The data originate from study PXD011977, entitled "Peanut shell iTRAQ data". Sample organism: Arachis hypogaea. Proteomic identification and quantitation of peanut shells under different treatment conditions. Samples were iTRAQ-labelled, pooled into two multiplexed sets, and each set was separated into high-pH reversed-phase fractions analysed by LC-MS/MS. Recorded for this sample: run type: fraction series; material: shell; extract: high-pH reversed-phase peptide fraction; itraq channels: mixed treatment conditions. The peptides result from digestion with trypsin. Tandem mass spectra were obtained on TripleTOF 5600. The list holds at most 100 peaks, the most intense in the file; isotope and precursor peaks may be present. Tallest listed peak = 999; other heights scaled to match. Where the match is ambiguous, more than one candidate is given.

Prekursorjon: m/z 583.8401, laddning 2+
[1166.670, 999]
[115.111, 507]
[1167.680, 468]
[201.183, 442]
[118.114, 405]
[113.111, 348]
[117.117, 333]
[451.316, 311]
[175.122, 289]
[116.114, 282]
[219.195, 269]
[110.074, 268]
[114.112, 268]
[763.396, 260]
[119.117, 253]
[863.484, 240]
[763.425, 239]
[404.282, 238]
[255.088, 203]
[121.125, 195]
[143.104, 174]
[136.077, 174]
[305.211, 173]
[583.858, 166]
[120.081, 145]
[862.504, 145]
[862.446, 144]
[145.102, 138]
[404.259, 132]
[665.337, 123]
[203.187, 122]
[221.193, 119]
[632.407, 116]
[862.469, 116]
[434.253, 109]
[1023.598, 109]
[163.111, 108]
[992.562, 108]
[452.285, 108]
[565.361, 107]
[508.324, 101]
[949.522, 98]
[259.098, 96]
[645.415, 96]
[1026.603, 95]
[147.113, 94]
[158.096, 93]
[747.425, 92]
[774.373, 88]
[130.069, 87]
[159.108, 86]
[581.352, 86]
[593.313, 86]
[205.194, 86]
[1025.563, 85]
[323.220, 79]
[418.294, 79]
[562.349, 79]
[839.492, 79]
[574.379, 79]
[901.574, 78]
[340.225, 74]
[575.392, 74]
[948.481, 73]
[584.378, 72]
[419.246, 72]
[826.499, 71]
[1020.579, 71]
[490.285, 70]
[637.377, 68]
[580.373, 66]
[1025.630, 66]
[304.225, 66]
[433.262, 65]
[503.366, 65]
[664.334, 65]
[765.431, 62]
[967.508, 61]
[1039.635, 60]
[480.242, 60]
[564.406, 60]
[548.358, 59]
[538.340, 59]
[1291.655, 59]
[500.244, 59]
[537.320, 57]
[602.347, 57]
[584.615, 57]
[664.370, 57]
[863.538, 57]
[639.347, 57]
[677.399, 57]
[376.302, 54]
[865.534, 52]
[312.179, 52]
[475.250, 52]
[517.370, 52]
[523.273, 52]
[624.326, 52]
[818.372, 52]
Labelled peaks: y1 +R = 175.122, y5 = 593.313, y6 +A = 664.334, y7 +V = 763.396, b1 +(+304.21)-V = 404.282, b3 +VA = 574.379, b4 +A = 645.415, b6 +FA = 863.538, b7 +E = 992.562, prec = 1166.670, tag ion = 305.211, reporter ion = 113.111, reporter ion = 114.112, reporter ion = 115.111, reporter ion = 116.114, reporter ion = 117.117, reporter ion = 118.114, reporter ion = 119.117, prec 13C = 1167.680
Interpretation: (+304.21)-VVAAFAER (confidence 0.90)
Bonds covered: 6 of 7; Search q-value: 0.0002; Observed mass: 1165.666 Da